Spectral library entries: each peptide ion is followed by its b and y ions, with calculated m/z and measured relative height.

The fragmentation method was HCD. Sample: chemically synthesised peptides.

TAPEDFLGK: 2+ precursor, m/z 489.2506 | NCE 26
147.113 1 y1
173.092 11 b2
204.134 2 y2
403.208 100 y7++
438.727 2 y8++
464.287 1 y4
579.314 4 y5
708.356 5 y6
805.409 33 y7

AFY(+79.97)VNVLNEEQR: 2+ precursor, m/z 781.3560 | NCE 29
175.119 6 y1
219.113 22 b2
303.178 12 y2
432.220 10 y3
462.142 94 b3
561.211 20 b4
675.306 45 y5
745.837 2 y11++
774.322 23 b6
788.390 100 y6
887.458 35 y7
1001.501 89 y8
1100.569 44 y9
1130.492 2 b9
1343.599 27 y10

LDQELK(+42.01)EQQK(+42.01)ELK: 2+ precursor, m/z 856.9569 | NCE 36
147.113 44 y1
229.118 40 b2
260.197 47 y2
357.177 66 b3
389.239 27 y3
486.219 62 b4
557.809 4 y8++
559.345 79 y4
599.304 5 b5
687.404 39 y5
727.362 4 b11++
769.409 6 b6
815.462 55 y6
944.505 100 y7
1114.610 97 y8
1227.694 48 y9
1356.737 18 y10

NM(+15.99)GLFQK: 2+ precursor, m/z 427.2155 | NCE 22
147.113 19 y1
262.086 36 b2
275.171 10 y2
319.107 6 b3
370.194 17 y6++
422.240 23 y3
432.191 7 b4
535.324 12 y4
579.260 4 b5
592.345 100 y5
707.318 5 b6
739.381 10 y6

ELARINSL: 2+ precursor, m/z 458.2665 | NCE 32
132.102 70 y1
219.134 45 y2
243.134 8 b2
333.177 3 y3
470.272 11 b4
602.362 15 y5
673.399 100 y6
697.399 21 b6
784.431 22 b7
786.483 12 y7

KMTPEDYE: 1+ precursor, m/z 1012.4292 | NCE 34
148.060 6 y1
260.143 13 b2
311.124 12 y2
361.190 27 b3
426.151 7 y3
458.243 1 b4
555.193 4 y4
587.286 10 b5
652.246 100 y5
702.313 24 b6
753.294 23 y6
865.376 7 b7

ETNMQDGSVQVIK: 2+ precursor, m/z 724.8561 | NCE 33
147.113 48 y1
231.098 21 b2
260.197 43 y2
345.140 60 b3
359.265 29 y3
476.181 10 b4
487.324 33 y4
552.790 2 y10++
586.392 17 y5
604.240 2 b5
673.424 12 y6
730.446 63 y7
845.473 100 y8
863.320 1 b8
973.531 54 y9
1104.572 23 y10
1218.615 11 y11

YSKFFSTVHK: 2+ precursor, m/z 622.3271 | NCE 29
147.113 29 y1
251.103 12 b2
284.172 49 y2
379.198 11 b3
383.240 7 y3
497.279 47 y8++
526.266 29 b4
540.795 39 y9++
549.274 8 b9++
571.320 25 y5
718.388 73 y6
865.457 100 y7
960.483 10 b8
993.552 11 y8
1080.584 8 y9
1097.542 11 b9

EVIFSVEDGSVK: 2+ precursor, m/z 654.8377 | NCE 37
147.113 16 y1
229.118 100 b2
246.181 12 y2
333.213 12 y3
342.202 11 b3
390.235 53 y4
505.262 36 y5
634.304 38 y6
733.373 29 y7
820.405 81 y8
967.473 59 y9
1080.557 20 y10

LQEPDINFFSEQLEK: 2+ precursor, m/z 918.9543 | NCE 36
147.113 10 y1
242.150 100 b2
276.155 10 y2
371.193 25 b3
389.239 16 y3
517.298 16 y4
583.272 1 b5
646.341 11 y5
733.373 31 y6
733.862 2 y12++
862.412 2 y14++
880.441 22 y7
1027.510 14 y8
1141.552 15 y9
1191.568 1 b10
1254.636 6 y10
1320.611 1 b11
1369.663 4 y11
1466.716 13 y12
1595.759 2 y13

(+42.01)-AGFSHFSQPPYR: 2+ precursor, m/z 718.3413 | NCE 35
171.076 13 b2
175.119 78 y1
318.145 15 b3
405.177 10 b4
435.235 12 y3
516.257 26 y8++
532.288 84 y4
542.236 34 b5
559.773 10 y9++
660.346 17 y5
689.304 10 b6
747.378 84 y6
776.336 7 b7
894.447 100 y7
904.395 11 b8
1031.506 29 y8
1118.538 35 y9

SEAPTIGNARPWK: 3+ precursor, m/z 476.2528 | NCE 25
217.082 40 b2
288.119 11 b3
414.727 3 y7++
430.245 1 y3
471.269 4 y8++
521.793 11 y9++
570.320 100 y10++
605.838 82 y11++
670.359 3 y12++
771.426 2 y6
828.448 8 y7
941.532 4 y8
1042.579 3 y9